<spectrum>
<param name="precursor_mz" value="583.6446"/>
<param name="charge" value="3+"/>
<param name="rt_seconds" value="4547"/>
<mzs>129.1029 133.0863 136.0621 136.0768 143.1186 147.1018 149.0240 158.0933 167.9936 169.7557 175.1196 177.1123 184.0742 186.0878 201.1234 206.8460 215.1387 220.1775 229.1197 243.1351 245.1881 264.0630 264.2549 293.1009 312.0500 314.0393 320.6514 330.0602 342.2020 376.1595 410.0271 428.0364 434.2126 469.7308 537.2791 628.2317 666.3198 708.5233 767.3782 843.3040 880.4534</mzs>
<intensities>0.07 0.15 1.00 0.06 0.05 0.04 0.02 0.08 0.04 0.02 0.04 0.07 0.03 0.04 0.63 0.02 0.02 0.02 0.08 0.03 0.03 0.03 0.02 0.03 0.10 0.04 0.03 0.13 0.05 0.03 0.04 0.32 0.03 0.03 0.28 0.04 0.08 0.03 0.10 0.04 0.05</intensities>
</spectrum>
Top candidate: NAASELIAVLTEGAAYR, highly likely
PTMs: none
Calculated mass: 1747.9105 Da
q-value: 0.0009
Measured neutral mass: 1747.912 Da
Residues whose order the peaks leave open: N1-A2, A3-V9, L10-T11, G13-Y16
Fragment matches: 136.08 (imm. Y); 158.09 (a2); 175.12 (y1); 186.09 (b2); 537.28 (y5); 666.32 (y6); 880.45 (y8)

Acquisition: Digested with trypsin.